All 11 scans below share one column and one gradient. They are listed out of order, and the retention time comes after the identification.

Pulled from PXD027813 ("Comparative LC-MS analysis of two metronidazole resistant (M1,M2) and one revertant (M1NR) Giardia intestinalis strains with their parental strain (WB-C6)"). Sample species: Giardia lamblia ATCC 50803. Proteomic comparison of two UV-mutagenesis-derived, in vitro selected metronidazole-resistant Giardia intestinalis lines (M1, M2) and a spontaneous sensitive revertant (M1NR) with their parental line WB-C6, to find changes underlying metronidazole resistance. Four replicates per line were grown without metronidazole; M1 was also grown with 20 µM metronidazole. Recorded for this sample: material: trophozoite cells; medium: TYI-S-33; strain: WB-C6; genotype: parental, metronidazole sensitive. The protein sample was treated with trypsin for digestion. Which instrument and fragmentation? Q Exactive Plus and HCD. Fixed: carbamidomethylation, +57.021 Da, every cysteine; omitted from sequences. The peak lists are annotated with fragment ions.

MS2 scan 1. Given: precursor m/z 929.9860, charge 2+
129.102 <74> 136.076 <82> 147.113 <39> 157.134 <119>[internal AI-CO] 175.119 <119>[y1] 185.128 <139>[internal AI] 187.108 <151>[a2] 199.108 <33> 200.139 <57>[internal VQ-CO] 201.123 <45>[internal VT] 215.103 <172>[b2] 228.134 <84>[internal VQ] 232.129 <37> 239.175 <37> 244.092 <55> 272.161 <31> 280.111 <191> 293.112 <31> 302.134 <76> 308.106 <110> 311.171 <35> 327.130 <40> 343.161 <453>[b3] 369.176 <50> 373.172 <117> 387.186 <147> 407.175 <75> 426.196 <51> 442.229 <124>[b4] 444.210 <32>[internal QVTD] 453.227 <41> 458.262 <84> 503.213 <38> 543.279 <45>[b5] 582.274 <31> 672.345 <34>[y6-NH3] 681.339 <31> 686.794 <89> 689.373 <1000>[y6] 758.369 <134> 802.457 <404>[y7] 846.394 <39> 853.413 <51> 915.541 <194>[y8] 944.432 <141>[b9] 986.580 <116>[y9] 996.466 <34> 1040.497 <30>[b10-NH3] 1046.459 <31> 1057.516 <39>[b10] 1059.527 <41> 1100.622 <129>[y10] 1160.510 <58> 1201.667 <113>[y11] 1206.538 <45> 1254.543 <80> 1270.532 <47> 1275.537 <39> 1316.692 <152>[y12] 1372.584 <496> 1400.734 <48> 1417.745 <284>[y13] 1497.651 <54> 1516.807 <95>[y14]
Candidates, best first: {"DVQVTDTNAILPGNFVR": 0.99}
RT (min): 84.7

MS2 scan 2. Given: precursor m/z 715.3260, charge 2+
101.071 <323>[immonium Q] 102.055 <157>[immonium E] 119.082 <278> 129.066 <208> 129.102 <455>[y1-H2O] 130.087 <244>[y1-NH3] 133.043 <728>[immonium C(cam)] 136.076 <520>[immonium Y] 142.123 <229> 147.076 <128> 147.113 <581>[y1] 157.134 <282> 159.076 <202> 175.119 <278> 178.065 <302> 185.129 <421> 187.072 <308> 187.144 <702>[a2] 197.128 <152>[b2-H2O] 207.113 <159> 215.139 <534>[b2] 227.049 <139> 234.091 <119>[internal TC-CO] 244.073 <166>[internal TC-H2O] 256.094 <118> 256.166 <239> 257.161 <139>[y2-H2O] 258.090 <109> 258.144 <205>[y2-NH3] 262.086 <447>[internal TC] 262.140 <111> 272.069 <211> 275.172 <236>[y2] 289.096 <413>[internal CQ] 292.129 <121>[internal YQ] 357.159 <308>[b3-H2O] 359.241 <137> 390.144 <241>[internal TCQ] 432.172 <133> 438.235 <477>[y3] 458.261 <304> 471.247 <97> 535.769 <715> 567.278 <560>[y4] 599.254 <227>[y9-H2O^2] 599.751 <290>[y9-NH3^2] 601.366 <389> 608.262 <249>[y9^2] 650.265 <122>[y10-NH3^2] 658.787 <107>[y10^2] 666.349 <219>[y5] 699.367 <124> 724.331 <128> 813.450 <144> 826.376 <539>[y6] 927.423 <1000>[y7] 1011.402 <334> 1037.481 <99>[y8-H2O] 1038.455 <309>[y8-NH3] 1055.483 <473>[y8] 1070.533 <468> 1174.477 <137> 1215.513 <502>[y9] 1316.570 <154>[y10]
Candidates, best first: {"ITCQTCVEYQK": 0.99}
RT (min): 31.8

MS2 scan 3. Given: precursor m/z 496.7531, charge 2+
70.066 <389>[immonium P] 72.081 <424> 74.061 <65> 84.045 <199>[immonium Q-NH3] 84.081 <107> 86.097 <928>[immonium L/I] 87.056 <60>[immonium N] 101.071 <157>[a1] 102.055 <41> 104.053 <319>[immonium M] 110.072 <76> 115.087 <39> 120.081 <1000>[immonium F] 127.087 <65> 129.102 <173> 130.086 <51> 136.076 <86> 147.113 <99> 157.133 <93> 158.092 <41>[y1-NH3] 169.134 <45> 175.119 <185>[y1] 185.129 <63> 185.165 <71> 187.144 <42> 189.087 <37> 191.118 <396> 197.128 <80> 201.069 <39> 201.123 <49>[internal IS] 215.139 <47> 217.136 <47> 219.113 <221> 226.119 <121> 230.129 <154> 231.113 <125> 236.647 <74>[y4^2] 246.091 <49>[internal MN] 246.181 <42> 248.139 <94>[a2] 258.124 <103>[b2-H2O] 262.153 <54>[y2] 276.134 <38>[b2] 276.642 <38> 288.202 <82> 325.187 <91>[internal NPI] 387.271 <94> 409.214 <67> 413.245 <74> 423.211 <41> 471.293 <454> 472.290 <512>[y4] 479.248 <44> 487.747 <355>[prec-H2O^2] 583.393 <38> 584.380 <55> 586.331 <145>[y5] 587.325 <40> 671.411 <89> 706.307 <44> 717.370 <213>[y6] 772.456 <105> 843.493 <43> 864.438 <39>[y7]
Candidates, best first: {"QFMNPISR": 0.99}
RT (min): 50.0

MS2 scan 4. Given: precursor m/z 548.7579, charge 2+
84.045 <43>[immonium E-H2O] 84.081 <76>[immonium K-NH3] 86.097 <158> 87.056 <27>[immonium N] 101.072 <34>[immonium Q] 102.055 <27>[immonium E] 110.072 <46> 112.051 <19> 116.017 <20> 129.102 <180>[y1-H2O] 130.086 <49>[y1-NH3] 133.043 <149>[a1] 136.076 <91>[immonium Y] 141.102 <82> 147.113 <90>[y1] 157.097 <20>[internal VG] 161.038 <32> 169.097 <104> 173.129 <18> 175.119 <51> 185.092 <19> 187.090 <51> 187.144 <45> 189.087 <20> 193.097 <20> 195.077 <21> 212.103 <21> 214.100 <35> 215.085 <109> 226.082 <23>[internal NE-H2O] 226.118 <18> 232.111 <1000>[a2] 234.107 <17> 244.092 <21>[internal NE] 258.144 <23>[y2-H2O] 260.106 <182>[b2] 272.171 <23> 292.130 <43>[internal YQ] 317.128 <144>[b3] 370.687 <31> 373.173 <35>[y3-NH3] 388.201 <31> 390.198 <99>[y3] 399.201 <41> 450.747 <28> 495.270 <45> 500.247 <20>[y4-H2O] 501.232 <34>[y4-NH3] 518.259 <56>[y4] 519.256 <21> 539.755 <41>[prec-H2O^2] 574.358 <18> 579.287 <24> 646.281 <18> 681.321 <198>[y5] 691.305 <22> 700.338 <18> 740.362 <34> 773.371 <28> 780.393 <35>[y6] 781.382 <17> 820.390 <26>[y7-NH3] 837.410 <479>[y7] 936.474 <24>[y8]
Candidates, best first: {"CVGVYQNEK": 0.99}
RT (min): 21.8

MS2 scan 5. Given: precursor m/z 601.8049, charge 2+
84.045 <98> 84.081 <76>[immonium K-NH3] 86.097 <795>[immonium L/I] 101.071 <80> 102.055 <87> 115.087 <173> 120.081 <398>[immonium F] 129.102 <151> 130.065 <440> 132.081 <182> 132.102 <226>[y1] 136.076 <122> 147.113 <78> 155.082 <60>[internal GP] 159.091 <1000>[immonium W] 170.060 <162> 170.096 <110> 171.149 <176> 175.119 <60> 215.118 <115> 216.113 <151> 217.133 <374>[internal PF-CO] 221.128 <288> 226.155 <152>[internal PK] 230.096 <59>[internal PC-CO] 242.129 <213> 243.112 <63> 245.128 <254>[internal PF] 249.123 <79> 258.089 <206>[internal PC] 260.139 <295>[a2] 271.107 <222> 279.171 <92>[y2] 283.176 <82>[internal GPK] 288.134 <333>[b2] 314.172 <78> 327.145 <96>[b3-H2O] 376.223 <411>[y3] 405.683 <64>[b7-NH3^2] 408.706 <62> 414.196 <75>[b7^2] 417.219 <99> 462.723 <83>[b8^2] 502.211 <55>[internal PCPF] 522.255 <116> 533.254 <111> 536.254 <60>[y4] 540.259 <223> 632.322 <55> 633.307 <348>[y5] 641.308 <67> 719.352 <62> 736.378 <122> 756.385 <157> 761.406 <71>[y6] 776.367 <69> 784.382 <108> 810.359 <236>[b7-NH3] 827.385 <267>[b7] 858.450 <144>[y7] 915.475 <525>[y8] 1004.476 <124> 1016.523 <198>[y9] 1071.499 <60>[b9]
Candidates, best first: {"WTGPKPCPFL": 0.99}
RT (min): 70.6

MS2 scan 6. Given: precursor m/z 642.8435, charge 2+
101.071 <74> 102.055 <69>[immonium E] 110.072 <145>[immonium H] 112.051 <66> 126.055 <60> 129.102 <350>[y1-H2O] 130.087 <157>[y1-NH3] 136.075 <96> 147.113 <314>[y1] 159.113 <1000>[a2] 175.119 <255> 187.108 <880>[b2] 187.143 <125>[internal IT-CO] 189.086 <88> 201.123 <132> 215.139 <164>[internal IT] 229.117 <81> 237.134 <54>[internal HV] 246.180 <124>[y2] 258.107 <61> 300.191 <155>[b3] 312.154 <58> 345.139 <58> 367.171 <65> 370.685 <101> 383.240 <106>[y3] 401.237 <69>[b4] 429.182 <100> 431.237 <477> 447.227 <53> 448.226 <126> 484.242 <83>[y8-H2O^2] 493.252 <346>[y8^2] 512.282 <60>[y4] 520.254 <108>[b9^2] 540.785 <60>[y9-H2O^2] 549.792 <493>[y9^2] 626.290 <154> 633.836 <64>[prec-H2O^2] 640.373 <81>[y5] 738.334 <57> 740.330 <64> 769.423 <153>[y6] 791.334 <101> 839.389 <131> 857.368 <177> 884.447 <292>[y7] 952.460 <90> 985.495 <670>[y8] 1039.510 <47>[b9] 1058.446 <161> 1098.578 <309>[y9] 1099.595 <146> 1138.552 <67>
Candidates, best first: {"SVITDEKEHVK": 0.99}
RT (min): 18.7

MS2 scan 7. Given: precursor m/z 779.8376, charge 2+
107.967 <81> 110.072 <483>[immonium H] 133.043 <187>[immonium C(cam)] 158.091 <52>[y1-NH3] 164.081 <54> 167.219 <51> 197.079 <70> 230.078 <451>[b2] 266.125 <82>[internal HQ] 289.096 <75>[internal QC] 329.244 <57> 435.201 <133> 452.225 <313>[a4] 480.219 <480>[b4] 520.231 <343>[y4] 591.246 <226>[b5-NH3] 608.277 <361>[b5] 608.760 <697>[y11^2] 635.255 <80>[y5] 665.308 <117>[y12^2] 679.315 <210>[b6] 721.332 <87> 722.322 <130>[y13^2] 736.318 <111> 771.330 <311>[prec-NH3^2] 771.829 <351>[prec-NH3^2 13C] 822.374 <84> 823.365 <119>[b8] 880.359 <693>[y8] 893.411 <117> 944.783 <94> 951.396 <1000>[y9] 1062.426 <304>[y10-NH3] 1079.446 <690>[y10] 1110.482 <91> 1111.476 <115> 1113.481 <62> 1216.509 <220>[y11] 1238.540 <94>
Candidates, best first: {"N(+0.98)NLHQAGSTDQCGR": 0.90, "NN(+0.98)LHQAGSTDQCGR": 0.05}
These differ only in where the modification sits.
RT (min): 16.2

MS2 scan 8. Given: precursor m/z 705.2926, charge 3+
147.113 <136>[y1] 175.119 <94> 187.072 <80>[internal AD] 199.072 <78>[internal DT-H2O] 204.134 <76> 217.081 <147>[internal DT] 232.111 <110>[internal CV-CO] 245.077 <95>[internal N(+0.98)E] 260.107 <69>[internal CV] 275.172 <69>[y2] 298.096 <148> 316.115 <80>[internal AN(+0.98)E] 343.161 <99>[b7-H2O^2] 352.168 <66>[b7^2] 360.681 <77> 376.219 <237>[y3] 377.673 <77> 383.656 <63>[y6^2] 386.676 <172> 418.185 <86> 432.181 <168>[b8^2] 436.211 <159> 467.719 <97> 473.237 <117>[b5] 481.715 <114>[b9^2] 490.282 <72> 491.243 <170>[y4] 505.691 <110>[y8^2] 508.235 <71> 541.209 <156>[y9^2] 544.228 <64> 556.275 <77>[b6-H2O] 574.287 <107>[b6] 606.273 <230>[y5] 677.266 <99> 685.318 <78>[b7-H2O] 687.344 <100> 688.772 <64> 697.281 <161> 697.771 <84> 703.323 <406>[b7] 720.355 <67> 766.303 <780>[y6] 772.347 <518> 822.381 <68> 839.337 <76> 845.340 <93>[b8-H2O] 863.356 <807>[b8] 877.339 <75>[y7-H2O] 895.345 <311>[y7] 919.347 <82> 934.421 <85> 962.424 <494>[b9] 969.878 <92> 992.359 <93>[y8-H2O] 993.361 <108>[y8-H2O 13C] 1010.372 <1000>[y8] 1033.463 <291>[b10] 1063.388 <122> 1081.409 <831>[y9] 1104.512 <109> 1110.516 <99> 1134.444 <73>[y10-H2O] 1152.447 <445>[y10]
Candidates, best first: {"KADGTTECVAAN(+0.98)ECDDTQK": 0.99}
RT (min): 21.6

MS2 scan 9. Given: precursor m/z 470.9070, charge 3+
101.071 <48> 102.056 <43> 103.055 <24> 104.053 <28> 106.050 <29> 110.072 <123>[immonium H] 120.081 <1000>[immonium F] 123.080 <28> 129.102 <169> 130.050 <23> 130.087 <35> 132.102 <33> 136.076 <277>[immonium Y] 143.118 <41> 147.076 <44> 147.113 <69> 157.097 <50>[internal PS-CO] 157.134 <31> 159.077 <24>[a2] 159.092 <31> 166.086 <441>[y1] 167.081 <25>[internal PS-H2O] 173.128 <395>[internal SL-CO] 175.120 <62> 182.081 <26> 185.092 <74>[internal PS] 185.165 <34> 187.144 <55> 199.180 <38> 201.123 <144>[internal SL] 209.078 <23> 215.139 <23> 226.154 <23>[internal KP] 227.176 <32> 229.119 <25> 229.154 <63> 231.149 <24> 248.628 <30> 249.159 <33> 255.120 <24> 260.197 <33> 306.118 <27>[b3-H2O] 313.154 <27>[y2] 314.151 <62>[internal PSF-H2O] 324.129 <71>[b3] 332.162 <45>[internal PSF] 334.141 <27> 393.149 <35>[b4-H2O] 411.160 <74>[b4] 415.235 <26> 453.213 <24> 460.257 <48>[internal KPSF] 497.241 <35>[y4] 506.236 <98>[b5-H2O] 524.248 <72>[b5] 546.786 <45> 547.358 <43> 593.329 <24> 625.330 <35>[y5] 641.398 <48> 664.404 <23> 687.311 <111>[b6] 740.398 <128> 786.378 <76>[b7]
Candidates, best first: {"DAHSLYVKPSFF": 0.99}
RT (min): 75.2

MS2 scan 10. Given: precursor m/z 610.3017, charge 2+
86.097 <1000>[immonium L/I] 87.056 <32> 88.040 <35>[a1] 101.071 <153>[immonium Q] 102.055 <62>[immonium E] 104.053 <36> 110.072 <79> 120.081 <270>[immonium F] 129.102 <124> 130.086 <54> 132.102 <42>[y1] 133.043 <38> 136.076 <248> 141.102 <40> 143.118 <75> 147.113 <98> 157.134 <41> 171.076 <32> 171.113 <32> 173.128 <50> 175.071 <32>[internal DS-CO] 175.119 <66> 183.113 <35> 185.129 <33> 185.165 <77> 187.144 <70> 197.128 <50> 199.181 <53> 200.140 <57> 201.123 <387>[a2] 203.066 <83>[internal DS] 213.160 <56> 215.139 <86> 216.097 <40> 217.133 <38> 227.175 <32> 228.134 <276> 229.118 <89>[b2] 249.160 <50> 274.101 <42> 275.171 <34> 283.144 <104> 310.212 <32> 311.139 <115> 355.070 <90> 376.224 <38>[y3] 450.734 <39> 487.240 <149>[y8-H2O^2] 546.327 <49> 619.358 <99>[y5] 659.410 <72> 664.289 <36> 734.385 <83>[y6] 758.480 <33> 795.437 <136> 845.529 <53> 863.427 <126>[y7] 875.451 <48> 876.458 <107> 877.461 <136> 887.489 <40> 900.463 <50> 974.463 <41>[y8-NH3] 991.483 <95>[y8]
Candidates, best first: {"DIQEDSRPFL": 0.99}
RT (min): 68.1

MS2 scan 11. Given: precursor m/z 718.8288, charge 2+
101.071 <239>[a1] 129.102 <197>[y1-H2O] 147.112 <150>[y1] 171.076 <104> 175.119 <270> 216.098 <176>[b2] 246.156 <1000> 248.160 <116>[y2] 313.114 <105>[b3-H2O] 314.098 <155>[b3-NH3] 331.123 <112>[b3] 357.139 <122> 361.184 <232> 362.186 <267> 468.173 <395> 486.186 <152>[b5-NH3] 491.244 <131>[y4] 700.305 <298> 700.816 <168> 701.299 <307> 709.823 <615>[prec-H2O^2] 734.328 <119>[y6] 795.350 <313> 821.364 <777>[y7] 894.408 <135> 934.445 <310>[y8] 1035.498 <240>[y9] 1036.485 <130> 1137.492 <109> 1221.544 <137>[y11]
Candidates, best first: {"QSDATISNEDQTK": 0.99}
RT (min): 17.9